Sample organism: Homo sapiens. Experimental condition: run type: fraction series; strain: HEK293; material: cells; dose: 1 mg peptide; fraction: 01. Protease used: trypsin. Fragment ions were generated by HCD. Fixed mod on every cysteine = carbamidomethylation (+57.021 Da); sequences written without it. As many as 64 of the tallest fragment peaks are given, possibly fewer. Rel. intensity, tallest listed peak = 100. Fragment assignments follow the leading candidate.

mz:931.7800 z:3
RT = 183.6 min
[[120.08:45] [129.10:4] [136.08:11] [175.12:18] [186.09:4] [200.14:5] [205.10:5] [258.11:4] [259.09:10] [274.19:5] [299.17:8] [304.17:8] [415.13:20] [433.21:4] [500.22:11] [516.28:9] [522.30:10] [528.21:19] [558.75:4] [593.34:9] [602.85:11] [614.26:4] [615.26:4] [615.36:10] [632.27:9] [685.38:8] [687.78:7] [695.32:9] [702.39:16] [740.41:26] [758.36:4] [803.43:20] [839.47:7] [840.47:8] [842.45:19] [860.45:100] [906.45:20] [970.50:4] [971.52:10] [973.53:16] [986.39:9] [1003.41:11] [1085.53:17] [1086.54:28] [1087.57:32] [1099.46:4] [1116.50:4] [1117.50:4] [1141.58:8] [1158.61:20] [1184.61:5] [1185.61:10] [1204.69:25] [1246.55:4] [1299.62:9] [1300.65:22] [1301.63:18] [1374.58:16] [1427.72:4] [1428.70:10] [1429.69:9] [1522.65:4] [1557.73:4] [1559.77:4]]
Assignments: y1+ +R 175.12, y2+ +V 274.19, y4+ +QN 516.28, y5+ +V 615.36, y6+ +S 702.39, y7+ +T 803.43, y8+ +G 860.45, y9+ +I 973.53, y10+ +N 1087.57, y11+ +A 1158.61, b6+ 632.27, b9+ +NEQ 1003.41, b10+ +L 1116.50, b12+ +EE 1374.58, y8-H2O+ 842.45, y11-NH3+ 1141.58, y21-H2O++ 1185.61, b6-H2O+ 614.26, b9-NH3+ 986.39, b10-NH3+ 1099.46, int. AN 186.09, int. EQ 258.11, int. EE 259.09, int. LAN 299.17, Imm-F 120.08, b10+ iso1 1117.50
Shortlist: {"MGSENLNEQLEEFLANIGTSVQNVR via the M+1 peak": 0.90}
Calculated monoisotopic mass: 2791.3447 Da
Bond coverage: 14 of 24
From protein: DCC-interacting protein 13-alpha (APPL1, Q9UKG1)
Protein's organism: Homo sapiens
Order not shown by the fragments: M1-L6, N7-Q9, F13-L14, Q22-N23